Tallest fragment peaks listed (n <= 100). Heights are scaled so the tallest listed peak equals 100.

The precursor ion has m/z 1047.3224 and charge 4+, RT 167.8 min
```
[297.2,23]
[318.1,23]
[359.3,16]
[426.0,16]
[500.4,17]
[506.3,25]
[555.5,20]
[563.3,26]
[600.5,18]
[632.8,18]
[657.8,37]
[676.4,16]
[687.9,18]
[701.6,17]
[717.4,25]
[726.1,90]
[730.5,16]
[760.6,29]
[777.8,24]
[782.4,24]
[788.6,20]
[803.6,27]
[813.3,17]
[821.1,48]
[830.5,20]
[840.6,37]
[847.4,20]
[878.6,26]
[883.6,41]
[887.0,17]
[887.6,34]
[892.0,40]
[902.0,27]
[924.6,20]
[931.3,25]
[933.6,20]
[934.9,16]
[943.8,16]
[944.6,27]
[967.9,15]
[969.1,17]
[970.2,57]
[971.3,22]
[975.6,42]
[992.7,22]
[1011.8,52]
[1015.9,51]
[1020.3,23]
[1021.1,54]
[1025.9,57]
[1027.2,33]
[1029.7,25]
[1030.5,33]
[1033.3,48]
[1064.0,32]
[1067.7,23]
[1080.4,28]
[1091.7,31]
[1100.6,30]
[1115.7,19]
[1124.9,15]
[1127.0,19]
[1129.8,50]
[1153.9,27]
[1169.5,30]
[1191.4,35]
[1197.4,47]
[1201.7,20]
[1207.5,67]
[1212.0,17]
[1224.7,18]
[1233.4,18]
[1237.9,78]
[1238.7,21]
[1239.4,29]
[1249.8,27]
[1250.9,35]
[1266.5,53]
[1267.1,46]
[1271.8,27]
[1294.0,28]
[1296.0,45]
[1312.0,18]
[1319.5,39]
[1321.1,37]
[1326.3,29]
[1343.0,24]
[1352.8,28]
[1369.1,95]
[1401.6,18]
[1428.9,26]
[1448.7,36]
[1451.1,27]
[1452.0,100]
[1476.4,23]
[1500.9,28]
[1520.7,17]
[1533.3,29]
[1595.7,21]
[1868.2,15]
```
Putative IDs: no confident match

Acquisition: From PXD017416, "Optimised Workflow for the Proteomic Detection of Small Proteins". Organism(s): Bacillus subtilis subsp. subtilis str. 168. Sample conditions: strain: 168 trp+; material: cells; extract: Lys-C digest; method: LTQ Orbitrap Elite, CID. Which fragmentation method? CID. Fragment masses are of low resolution, good to about 0.5 m/z.